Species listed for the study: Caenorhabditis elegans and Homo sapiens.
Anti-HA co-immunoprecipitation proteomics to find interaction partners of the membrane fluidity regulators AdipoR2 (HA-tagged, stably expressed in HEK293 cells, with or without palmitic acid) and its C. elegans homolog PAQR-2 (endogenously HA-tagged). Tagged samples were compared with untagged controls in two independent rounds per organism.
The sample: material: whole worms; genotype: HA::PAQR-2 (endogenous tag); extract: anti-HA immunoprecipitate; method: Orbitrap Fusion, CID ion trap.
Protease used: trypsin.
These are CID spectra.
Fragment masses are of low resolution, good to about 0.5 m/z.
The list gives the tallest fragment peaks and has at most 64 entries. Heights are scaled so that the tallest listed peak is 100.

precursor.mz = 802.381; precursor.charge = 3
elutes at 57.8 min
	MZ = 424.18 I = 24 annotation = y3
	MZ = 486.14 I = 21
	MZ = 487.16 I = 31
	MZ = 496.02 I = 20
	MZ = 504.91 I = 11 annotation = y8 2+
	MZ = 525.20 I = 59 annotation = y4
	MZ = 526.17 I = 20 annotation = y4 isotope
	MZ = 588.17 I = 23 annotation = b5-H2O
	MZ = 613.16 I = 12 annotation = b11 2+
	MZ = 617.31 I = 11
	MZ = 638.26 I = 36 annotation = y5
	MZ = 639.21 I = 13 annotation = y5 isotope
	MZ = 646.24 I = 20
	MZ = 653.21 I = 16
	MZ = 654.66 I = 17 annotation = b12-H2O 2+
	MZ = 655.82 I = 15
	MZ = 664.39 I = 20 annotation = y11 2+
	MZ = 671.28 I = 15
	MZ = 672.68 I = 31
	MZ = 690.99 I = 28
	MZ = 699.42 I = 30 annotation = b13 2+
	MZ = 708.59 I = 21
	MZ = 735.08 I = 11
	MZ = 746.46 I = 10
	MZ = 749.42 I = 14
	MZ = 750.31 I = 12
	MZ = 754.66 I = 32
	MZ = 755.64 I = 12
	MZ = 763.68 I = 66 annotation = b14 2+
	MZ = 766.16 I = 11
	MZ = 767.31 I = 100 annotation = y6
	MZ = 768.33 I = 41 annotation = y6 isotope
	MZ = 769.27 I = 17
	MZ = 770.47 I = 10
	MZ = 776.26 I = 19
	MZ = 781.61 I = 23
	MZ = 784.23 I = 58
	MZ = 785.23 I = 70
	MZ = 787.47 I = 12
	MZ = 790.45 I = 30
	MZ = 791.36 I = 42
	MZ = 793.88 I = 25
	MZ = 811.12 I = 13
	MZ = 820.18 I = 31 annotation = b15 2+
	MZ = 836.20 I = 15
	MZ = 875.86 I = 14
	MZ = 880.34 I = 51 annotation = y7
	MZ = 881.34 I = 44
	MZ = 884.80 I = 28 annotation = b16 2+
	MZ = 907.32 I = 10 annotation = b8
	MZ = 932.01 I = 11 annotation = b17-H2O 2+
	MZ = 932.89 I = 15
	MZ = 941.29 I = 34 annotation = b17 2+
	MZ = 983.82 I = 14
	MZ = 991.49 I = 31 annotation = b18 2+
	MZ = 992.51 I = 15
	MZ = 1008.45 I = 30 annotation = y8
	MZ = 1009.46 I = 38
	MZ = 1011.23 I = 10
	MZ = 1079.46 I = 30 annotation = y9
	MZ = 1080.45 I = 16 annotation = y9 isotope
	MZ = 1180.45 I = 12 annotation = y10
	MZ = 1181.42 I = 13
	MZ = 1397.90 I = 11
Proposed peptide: FKTNDEGN(deam)GNFTAQLELTNYK
Confidence: 0.80
Runners-up: FKTNDEGNGN(deam)FTAQLELTNYK 0.10
Protein match: Disorganized muscle protein 1 (dim-1, Q18066)
Species: Caenorhabditis elegans